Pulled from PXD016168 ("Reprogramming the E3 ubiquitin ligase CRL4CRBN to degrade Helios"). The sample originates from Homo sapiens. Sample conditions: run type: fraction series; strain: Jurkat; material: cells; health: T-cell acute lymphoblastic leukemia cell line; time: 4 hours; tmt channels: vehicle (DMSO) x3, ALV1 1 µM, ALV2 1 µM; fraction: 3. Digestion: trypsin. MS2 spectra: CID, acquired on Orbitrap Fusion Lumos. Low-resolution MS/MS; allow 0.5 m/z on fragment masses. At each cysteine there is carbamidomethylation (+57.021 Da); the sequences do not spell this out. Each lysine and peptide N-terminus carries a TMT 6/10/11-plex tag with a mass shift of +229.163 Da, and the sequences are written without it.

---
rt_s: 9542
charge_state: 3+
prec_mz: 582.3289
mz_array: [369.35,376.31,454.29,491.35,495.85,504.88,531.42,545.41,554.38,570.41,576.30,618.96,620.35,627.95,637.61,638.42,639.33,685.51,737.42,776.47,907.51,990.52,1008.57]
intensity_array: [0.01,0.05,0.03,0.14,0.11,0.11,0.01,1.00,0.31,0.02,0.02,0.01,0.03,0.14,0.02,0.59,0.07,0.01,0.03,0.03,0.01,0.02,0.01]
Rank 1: TFVAQMTVFDK, 0.99
PTMs: only the fixed ones
Error: +0.8 ppm
Bond coverage: 6 of 10
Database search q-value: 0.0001
Neutral mass: 1743.965 Da
Annotated peaks: [(376.31, "y1"), (454.29, "b6(2+)"), (491.35, "y2"), (495.85, "b7-18(2+)"), (504.88, "b7(2+)"), (545.41, "b8-18(2+)"), (554.38, "b8(2+)"), (620.35, "y3-18"), (627.95, "b9(2+)"), (638.42, "y3"), (639.33, "y3+i"), (737.42, "y4"), (776.47, "b5"), (907.51, "b6"), (1008.57, "b7")]